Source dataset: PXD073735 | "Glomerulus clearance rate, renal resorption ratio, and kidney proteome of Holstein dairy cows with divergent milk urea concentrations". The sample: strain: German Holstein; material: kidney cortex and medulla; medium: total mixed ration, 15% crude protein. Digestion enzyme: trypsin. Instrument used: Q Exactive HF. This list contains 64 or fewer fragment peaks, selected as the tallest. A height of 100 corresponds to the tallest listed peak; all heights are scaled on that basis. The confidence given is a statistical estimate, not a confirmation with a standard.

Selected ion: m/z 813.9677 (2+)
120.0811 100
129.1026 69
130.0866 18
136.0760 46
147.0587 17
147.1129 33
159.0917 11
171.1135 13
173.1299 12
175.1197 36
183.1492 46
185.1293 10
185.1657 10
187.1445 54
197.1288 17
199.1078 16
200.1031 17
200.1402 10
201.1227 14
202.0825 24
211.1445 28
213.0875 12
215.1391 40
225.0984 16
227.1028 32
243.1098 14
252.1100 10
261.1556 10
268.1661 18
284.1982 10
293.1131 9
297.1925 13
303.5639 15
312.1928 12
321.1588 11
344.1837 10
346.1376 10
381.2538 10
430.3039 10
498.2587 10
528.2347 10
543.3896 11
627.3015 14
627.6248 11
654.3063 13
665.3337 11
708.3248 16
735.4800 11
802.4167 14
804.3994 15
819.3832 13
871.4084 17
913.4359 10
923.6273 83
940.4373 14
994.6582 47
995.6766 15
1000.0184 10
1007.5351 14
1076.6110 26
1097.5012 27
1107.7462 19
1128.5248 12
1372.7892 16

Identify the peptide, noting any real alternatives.
NSGSC[Propionamide]LAPAVIIGLLK
Probability: 99%

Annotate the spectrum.
129.10,y1-H2O
130.09,y1-NH3
147.11,y1
202.08,b2
346.14,b4
430.30,y4
543.39,y5
923.63,y9
994.66,y10
1107.75,y11

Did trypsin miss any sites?
No site was missed.

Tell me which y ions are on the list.
y1, y4, y5, y9, y10 and y11.

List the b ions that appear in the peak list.
b2 and b4.